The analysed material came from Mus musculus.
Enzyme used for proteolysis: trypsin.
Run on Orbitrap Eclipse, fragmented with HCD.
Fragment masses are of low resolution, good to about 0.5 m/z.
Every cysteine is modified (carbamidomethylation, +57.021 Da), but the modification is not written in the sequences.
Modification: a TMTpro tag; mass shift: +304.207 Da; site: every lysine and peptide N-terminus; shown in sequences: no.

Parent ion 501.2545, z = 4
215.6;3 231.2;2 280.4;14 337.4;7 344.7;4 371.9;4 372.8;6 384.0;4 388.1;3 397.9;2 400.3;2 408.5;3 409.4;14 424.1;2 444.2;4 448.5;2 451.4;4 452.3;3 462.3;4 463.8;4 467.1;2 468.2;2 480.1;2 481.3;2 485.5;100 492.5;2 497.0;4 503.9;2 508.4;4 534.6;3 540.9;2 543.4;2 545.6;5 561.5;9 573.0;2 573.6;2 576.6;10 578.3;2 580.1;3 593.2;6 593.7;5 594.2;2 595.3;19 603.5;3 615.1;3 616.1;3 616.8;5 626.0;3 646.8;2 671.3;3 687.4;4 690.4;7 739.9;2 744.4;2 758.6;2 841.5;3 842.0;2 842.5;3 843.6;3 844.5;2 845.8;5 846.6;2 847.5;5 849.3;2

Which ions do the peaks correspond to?
m/z 280.4: y(4)++
m/z 409.4: y(6)++

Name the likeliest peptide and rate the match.
RVSFEM[Oxidation]DEEERVR
Confidence: 0.99

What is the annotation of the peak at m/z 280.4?
It is y(4)++ at m/z 280.4: the last 4 residues (ERVR), charge 2+.

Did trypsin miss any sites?
The peptide has 2, after R1 and R11.

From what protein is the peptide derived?
MICOS complex subunit Mic25 (Chchd6, Q91VN4), residues 11 to 23.